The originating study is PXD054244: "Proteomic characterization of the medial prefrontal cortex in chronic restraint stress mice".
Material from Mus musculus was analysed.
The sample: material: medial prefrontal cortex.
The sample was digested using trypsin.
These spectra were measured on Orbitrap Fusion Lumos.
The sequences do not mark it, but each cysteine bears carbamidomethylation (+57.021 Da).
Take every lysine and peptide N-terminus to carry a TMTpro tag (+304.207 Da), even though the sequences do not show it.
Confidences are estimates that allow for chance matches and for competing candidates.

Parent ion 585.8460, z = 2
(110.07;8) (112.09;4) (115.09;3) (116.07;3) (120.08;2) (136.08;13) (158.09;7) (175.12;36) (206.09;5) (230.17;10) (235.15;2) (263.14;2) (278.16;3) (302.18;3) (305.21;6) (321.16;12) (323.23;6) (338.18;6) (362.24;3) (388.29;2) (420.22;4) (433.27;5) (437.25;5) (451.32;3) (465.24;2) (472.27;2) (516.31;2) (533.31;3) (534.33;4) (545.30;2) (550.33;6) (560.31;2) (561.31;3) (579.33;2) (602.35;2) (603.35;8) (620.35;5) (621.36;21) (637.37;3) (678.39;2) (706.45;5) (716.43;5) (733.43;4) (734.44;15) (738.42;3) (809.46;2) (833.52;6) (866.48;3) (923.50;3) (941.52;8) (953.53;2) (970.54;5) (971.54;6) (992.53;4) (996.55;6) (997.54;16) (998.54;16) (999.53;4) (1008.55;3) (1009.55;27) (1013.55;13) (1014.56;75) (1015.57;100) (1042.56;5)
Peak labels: 175.12: y1; 338.18: y2; 437.25: y3; 637.37: y5; 738.42: y6; 809.46: y7; 362.24: b1; 433.27: b2; 534.33: b3; 621.36: b4; 734.44: b5; 833.52: b6; 158.09: y1-NH3; 321.16: y2-NH3; 420.22: y3-NH3; 533.31: y4-NH3; 516.31: b3-H2O; 603.35: b4-H2O; 716.43: b5-H2O; 706.45: a5; 302.18: int TSI; 112.09: imm(R-NH3); 136.08: imm(Y); 305.21: intact tag
Proposed peptides:
1. GATSIVYR (confidence 99%)
PTMs: only the fixed ones
Formula: C46[13C]7H88N12[15N]2O15
Theoretical neutral mass: 1169.6729 Da
Mass error: +3.9 ppm
Source protein: Calcium/calmodulin-dependent protein kinase type IV (Camk4, P08414)
Measured neutral mass: 1169.677 Da
Order not fixed by the main ion series: none